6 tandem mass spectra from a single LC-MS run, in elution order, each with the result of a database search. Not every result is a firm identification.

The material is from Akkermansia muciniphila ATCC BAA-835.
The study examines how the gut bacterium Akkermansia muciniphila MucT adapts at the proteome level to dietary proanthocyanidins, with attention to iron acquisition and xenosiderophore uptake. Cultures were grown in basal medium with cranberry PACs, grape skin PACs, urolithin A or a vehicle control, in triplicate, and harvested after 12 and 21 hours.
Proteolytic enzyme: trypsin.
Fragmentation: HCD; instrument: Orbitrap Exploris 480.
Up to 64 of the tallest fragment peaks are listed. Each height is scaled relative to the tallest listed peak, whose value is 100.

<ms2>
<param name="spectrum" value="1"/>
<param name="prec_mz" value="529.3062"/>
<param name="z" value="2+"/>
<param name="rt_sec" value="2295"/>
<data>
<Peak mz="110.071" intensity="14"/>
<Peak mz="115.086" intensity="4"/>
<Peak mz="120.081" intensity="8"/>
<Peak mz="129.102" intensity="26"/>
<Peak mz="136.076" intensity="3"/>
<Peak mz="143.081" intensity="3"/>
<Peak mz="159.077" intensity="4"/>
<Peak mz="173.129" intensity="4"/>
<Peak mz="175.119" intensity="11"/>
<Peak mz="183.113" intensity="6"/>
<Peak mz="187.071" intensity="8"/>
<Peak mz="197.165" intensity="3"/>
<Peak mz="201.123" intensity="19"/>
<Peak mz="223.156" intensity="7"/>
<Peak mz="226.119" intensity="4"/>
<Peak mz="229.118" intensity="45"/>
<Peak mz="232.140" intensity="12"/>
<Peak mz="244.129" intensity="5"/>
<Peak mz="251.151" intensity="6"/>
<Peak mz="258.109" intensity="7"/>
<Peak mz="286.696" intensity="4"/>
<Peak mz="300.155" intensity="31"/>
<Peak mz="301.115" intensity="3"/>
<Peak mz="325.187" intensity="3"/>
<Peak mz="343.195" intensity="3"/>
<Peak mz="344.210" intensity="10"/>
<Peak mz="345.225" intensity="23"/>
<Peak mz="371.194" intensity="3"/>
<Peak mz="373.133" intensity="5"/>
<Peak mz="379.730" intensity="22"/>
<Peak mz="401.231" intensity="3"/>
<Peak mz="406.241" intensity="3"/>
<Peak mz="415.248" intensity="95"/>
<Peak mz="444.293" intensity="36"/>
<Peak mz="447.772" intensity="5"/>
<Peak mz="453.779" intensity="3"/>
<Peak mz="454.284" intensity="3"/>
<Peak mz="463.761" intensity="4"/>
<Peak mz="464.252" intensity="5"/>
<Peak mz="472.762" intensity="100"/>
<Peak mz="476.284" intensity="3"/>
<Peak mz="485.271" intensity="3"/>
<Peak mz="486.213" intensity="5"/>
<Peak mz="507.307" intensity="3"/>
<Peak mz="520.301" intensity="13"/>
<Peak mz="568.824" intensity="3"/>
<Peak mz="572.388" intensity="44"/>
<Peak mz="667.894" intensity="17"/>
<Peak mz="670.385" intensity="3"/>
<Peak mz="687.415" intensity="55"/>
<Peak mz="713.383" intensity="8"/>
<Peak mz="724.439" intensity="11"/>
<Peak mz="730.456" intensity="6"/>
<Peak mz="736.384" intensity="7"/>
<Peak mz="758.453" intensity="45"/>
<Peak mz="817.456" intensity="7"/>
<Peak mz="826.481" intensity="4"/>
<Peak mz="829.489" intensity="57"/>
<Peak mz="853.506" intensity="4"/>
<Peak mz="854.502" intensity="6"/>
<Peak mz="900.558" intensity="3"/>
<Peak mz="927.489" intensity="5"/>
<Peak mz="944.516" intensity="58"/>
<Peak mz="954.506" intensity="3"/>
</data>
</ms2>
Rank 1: IDAADKVLGR [confident, 99%]
Explained intensity: 80% | Bond coverage: 9 of 9 | Taxon: Akkermansia muciniphila
Annotated peaks:
- 472.762: y9^2+
- 415.248: y8^2+
- 944.516: y9
- 829.489: y8
- 687.415: y6
- 229.118: b2
- 758.453: y7
- 572.388: y5
- 444.293: y4
- 300.155: b3
- 345.225: y3
- 379.730: y7^2+
- 201.123: a2
- 520.301: prec-H2O^2+
- 232.140: y2
- 175.119: y1
- 344.210: y6^2+
- 713.383: b7
- 187.071: internal-DA
- 258.109: internal-DAA
- 373.133: internal-DAAD
- 464.252: y9-NH3^2+
- 244.129: internal-DK
- 927.489: y9-NH3
- 286.696: y5^2+
- 159.077: internal-DA-CO
- 463.761: y9-H2O^2+
- 115.086: internal-AA-CO
- 670.385: y6-NH3
- 343.195: a4
- 371.194: b4
- 143.081: internal-AA
- 406.241: y8-H2O^2+

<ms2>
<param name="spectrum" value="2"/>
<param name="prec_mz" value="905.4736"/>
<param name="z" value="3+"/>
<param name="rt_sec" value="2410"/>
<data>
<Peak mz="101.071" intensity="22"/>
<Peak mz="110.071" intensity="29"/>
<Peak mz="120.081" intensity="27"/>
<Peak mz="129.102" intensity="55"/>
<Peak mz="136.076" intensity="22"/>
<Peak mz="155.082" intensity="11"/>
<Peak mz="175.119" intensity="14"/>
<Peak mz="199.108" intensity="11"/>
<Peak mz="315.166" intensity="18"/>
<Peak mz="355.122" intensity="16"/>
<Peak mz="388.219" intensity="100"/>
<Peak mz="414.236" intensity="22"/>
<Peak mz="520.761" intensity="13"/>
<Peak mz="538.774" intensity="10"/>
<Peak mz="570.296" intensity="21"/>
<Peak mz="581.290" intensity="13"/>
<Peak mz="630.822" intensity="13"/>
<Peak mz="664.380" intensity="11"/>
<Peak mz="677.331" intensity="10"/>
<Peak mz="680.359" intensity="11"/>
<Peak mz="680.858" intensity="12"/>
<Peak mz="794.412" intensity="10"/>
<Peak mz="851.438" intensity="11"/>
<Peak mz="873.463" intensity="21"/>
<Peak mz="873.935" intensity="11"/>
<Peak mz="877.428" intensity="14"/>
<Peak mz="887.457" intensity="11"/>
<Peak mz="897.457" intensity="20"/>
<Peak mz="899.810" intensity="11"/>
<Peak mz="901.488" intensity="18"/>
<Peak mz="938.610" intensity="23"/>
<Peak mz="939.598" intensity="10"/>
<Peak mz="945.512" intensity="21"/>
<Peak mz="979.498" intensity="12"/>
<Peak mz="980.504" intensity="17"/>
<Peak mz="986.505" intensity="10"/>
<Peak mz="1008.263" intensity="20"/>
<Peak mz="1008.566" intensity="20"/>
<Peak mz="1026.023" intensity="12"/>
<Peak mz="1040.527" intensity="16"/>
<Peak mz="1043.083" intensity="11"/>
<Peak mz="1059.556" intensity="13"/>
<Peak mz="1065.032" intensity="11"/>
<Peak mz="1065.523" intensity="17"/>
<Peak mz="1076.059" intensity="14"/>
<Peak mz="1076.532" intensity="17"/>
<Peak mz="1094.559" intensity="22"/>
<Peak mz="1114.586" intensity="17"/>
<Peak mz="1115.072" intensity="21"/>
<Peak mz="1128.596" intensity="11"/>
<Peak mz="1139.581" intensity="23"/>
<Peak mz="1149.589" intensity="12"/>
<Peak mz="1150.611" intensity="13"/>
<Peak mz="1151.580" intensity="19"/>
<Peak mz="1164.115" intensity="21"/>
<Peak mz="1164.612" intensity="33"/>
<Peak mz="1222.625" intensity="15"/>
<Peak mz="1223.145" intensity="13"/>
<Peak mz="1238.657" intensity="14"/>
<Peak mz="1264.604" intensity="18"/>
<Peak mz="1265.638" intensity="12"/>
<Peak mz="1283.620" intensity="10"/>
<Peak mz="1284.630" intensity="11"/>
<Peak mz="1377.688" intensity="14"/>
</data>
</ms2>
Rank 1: VSQVIHDFNVVVIDGGAADLGVVPGSK and a sodium ion in place of a proton (+21.982 Da), position not fixed by the fragments [fairly confident, 90%]
Taxon: Akkermansia muciniphila
Annotated peaks:
- 388.219: y4
- 129.102: y1-H2O
- 1164.612: b23^2+ 13C
- 110.071: Imm-H
- 120.081: Imm-F
- 1139.581: b10
- 1094.559: y22^2+
- 101.071: Imm-Q
- 414.236: b4
- 1164.115: b23^2+
- 570.296: b10^2+
- 315.166: b3
- 1264.604: y14
- 1114.586: b22^2+
- 1040.527: b9
- 1238.657: b11
- 1377.688: y15
- 520.761: b9^2+
- 1026.023: y21^2+
- 680.858: y15-H2O^2+ 13C
- 1065.032: b21^2+
- 899.810: prec-NH3^3+
- 664.380: b6
- 851.438: b16^2+
- 680.359: y15-H2O^2+
- 794.412: b14^2+

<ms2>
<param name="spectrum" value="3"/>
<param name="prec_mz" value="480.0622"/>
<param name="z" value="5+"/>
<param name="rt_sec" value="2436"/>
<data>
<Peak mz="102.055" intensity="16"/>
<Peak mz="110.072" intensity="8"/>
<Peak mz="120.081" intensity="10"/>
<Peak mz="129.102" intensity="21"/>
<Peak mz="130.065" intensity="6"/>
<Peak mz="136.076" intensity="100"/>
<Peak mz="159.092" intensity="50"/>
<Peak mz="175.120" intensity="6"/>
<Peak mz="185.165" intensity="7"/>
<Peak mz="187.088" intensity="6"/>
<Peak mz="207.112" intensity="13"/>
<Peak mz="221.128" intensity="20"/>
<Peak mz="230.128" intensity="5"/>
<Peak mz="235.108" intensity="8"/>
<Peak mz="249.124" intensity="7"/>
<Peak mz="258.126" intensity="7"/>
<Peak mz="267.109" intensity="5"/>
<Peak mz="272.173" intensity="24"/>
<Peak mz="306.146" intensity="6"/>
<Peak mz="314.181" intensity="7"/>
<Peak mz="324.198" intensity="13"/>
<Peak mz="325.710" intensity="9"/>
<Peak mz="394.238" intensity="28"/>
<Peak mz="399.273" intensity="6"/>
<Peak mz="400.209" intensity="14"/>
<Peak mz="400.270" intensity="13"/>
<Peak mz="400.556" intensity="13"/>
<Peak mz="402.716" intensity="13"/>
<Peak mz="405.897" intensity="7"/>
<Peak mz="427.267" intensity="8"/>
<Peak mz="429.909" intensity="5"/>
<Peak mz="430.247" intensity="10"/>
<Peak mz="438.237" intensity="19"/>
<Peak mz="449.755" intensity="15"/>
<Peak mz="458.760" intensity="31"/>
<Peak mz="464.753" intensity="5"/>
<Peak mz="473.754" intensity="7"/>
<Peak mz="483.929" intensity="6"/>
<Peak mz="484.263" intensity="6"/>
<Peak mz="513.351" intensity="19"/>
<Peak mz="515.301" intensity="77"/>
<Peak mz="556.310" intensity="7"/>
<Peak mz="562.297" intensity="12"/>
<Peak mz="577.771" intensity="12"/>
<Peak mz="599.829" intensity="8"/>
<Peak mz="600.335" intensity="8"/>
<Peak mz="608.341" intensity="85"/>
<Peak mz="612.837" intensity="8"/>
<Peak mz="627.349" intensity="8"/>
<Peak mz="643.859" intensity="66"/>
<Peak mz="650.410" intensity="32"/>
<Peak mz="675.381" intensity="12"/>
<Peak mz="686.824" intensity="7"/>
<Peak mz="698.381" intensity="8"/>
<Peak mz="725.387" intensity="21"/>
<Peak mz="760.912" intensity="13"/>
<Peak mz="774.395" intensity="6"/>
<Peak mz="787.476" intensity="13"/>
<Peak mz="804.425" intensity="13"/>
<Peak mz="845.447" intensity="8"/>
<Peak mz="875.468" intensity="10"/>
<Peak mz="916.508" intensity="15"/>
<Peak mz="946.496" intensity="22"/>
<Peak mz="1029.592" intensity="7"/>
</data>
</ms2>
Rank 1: TFKAGGLEAAYAWIEHHLKPR as its M+1 isotope [confident, 99%]
Explained intensity: 85% | Bond coverage: 16 of 20 | Taxon: Akkermansia muciniphila
Annotated peaks:
- 136.076: Imm-Y
- 608.341: y9^2+
- 515.301: y8^2+
- 643.859: y10^2+
- 159.092: Imm-W
- 650.410: y5
- 458.760: y7^2+
- 394.238: y6^2+
- 272.173: y2
- 946.496: b10
- 725.387: y11^2+
- 221.128: a2
- 513.351: y4
- 438.237: b9^2+
- 102.055: Imm-E
- 449.755: y7-H2O^2+
- 916.508: y7
- 400.270: y3
- 804.425: b8
- 787.476: y6
- 207.112: internal-AY-CO
- 402.716: b8^2+
- 760.912: y12^2+
- 562.297: b6
- 675.381: b7
- 430.247: b4-H2O
- 875.468: b9
- 120.081: Imm-F
- 325.710: y5^2+
- 110.072: Imm-H
- 235.108: internal-AY
- 600.335: y9-NH3^2+ 13C
- 599.829: y9-NH3^2+
- 249.124: b2
- 473.754: b10^2+
- 258.126: internal-AW
- 405.897: y9^3+
- 314.181: internal-KAGG
- 1029.592: y8
- 484.263: y11^3+ 13C
- 175.120: y1
- 306.146: internal-AAY
- 483.929: y11^3+
- 267.109: internal-EH
- 464.753: b10-H2O^2+
- 230.128: internal-AW-CO

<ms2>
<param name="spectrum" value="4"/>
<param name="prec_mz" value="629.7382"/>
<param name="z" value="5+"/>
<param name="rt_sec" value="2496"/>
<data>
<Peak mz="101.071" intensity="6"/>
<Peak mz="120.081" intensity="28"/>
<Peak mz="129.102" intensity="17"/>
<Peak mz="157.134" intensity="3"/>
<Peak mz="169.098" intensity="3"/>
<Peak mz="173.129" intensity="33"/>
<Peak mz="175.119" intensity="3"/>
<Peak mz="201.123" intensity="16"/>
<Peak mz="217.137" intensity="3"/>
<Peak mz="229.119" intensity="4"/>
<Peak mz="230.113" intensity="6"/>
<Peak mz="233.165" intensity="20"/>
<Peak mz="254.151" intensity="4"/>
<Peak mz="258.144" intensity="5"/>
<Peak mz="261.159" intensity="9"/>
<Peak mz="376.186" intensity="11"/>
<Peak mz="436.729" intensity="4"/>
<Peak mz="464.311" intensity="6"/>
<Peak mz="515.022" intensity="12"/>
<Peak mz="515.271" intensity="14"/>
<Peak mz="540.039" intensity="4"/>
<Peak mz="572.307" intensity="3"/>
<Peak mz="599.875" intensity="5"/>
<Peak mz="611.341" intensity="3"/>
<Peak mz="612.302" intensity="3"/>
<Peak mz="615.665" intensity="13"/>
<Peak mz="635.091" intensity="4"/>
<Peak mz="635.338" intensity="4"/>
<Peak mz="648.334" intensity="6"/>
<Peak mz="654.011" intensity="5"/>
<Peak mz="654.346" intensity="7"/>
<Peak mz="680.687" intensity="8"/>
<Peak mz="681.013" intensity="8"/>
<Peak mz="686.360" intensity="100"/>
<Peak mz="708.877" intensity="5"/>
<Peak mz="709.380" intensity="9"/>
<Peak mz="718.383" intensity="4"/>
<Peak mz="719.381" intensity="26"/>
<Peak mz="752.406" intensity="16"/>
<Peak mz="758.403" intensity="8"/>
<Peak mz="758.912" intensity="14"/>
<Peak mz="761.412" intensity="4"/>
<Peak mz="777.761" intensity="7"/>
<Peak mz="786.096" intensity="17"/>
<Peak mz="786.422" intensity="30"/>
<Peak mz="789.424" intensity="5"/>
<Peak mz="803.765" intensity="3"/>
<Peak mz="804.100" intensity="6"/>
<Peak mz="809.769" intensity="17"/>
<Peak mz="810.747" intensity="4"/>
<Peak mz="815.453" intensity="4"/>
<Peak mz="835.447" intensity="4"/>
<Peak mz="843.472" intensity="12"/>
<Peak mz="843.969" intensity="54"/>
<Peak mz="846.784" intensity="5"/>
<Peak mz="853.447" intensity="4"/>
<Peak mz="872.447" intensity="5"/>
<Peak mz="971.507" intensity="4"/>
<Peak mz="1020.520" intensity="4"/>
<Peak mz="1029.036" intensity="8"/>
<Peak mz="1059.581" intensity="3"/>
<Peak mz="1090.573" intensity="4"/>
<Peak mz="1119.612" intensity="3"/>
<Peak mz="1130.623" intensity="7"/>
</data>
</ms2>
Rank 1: unassigned

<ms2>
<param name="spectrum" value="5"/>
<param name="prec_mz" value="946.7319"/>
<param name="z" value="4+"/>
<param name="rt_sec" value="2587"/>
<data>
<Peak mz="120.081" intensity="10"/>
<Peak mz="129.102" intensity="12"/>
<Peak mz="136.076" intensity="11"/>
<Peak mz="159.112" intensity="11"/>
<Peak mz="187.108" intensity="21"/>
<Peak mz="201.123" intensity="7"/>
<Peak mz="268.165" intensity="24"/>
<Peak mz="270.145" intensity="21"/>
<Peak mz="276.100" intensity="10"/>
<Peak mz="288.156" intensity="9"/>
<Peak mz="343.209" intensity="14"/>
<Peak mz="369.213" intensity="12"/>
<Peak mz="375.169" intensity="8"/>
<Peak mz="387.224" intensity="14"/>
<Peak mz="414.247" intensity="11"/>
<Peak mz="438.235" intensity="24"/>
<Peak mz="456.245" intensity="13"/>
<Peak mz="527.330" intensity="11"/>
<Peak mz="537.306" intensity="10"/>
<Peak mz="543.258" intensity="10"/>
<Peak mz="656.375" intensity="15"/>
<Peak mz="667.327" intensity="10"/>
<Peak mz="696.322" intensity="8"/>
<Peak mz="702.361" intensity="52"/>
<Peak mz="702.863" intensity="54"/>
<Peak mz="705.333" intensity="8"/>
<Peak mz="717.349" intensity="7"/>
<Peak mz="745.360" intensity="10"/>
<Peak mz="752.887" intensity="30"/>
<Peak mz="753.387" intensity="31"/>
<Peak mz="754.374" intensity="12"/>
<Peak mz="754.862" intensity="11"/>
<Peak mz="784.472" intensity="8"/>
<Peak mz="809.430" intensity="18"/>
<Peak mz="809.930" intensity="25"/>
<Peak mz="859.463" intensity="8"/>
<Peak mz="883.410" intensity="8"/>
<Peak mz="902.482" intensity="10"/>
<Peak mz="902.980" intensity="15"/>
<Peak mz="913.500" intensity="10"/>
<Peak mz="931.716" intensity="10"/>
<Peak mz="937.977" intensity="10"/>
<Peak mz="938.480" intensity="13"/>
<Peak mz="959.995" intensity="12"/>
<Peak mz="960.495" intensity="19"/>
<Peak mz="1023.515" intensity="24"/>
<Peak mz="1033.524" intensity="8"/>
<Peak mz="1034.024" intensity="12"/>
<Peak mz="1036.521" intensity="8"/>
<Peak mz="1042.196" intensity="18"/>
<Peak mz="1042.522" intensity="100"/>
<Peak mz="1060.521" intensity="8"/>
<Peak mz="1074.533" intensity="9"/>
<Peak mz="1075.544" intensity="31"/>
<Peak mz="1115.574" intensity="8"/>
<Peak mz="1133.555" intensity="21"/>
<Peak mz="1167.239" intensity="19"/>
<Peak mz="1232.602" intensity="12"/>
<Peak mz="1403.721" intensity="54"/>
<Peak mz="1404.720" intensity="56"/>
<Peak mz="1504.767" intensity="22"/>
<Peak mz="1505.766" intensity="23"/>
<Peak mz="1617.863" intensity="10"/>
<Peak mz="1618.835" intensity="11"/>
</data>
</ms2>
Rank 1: VSVTC[Propionamide]VGPENRITQYFDSVITPETYEKELAPAR [leaning, 70%]
Annotated peaks:
- 1404.720: y12 13C
- 702.863: y12^2+ 13C
- 1403.721: y12
- 702.361: y12^2+
- 753.387: y13^2+ 13C
- 752.887: y13^2+
- 809.930: y14^2+ 13C
- 268.165: b3-H2O
- 1505.766: y13 13C
- 1504.767: y13
- 270.145: internal-SVT-H2O
- 187.108: b2
- 960.495: y17^2+ 13C
- 1042.196: y27^3+
- 809.430: y14^2+
- 902.980: y16^2+ 13C
- 656.375: y6
- 387.224: b4
- 343.209: y3
- 369.213: b4-H2O
- 1034.024: y18^2+ 13C
- 959.995: y17^2+
- 159.112: a2
- 527.330: y5
- 414.247: y4
- 136.076: Imm-Y
- 543.258: b5-H2O
- 902.482: y16^2+
- 120.081: Imm-F
- 1617.863: y14
- 288.156: internal-SVT
- 1033.524: y18^2+
- 784.472: y7
- 375.169: internal-VTC[Propionamide]

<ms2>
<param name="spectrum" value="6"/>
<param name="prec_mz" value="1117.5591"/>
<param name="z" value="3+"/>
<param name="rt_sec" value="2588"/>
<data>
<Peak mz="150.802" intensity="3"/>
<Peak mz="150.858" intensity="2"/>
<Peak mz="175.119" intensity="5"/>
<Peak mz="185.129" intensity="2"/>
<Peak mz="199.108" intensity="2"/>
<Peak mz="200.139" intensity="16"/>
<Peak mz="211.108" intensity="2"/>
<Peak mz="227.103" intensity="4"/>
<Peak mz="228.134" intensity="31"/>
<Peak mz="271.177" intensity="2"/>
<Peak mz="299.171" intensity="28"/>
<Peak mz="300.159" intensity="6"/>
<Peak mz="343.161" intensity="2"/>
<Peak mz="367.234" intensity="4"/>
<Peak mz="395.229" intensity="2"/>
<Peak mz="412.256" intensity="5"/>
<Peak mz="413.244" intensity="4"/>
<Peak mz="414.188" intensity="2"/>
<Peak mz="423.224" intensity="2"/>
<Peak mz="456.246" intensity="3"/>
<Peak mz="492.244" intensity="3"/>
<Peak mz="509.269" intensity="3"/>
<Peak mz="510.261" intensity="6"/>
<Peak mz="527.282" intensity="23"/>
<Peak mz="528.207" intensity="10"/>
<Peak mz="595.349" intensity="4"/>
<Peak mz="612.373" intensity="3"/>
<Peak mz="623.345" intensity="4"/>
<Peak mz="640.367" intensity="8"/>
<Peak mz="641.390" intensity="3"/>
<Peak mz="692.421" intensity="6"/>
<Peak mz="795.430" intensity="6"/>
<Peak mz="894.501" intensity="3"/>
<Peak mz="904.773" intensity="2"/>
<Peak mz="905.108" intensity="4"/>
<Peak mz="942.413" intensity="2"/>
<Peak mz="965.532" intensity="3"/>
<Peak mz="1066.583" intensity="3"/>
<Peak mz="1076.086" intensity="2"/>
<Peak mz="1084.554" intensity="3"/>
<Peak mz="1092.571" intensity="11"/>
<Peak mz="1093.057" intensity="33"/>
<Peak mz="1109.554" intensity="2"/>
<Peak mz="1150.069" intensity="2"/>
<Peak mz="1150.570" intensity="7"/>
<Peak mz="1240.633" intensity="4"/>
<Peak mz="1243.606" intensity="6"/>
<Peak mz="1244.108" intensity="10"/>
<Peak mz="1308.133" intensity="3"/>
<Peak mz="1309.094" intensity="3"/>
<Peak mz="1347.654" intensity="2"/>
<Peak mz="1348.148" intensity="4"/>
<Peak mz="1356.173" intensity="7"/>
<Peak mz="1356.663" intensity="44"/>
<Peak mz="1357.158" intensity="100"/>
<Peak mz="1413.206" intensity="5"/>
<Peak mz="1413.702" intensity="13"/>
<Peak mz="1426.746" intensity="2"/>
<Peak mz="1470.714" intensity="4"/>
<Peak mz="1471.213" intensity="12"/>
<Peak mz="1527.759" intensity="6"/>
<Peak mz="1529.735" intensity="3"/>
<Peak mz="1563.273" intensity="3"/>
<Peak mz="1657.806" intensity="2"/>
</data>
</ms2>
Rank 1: NLALDLPEWDPTLCIQCGKC[Propionamide]TAVCPHAVIR [tentative, 40%]
Annotated peaks:
- 228.134: b2
- 299.171: b3
- 527.282: b5
- 200.139: a2
- 528.207: internal-PEWD
- 640.367: b6
- 692.421: y6
- 510.261: b5-NH3
- 795.430: y7
- 175.119: y1
- 412.256: b4
- 1240.633: y11
- 623.345: b6-NH3
- 612.373: a6
- 1066.583: y10
- 894.501: y8
- 965.532: y9
- 509.269: b5-H2O
- 271.177: a3
- 1347.654: b12-H2O
- 395.229: b4-NH3
- 211.108: b2-NH3
- 1150.069: y21^2+